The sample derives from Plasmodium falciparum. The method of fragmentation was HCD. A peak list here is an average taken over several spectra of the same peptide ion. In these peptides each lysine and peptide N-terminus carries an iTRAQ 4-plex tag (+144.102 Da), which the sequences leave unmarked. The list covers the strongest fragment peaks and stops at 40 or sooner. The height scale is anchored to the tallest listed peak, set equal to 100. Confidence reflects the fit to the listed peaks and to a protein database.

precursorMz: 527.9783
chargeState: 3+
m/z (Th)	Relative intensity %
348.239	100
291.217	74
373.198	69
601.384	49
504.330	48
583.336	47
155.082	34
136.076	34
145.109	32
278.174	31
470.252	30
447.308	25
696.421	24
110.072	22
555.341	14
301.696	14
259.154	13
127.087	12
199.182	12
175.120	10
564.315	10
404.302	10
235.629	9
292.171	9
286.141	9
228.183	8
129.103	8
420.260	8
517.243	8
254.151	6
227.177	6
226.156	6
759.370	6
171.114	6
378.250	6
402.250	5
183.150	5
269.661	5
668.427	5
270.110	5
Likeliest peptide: NNPILLGDPGVGK - 99%
Modifications: only the fixed ones; Share of listed intensity explained: 74%
Interpreted peaks:
291.217	y1 +K
348.239	y2 +G
447.308	y3 +V
504.330	y4 +G
601.384	y5 +P
259.154	b1 +N
373.198	b2 +N
470.252	b3 +P
583.336	b4 +I
696.421	b5 +L
555.341	a4
668.427	a5
127.087	internal PG-CO
155.082	internal PG
171.114	internal LG
199.182	internal IL-CO
227.177	internal IL
254.151	internal PGV
270.110	internal GDP
286.141	internal LGD
145.109	whole tag